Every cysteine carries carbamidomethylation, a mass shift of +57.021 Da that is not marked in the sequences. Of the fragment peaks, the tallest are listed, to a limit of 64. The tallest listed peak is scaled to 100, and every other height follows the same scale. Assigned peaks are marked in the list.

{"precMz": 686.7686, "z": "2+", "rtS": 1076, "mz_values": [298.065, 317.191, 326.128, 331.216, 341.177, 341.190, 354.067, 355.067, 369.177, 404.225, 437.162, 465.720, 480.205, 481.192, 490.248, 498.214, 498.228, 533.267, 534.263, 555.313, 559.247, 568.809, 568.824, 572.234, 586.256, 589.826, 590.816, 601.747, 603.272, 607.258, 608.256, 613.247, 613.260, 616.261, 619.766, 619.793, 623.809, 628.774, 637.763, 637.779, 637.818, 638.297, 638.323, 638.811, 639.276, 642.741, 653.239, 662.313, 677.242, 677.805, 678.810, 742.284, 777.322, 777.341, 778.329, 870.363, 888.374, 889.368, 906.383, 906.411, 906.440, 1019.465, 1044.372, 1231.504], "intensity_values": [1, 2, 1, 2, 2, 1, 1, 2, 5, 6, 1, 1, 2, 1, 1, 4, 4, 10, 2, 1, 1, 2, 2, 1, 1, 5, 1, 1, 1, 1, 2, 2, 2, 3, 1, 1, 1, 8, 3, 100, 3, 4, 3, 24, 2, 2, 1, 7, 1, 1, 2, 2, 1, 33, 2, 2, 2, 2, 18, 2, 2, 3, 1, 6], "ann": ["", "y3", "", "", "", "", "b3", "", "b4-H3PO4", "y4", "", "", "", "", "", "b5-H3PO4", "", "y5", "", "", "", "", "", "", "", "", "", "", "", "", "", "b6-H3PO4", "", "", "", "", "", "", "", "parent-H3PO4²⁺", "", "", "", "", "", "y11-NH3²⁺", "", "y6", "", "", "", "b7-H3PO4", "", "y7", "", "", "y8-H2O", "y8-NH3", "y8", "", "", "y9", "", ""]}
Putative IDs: {"AS(+79.97)DLEDEESAAR": "secure, 99%"}
Modified residues: phosphorylation on S2; Formula: C50H82N15O28P; Calculated monoisotopic mass: 1371.5191 Da; Error: +2.6 ppm; Explained intensity: 62%; Source protein: Zinc finger CCCH domain-containing protein 18 (ZC3H18, Q86VM9); Protein positions: 45-56; Neutral mass: 1371.523 Da; Residues whose order the peaks leave open: A1-D3, A10-R12

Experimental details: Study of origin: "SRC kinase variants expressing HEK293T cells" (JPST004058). Derived from Homo sapiens. Recorded for this sample: strain: HEK293T; material: cell lysate; extract: TiO2 phosphopeptide enrichment. enzyme=trypsin.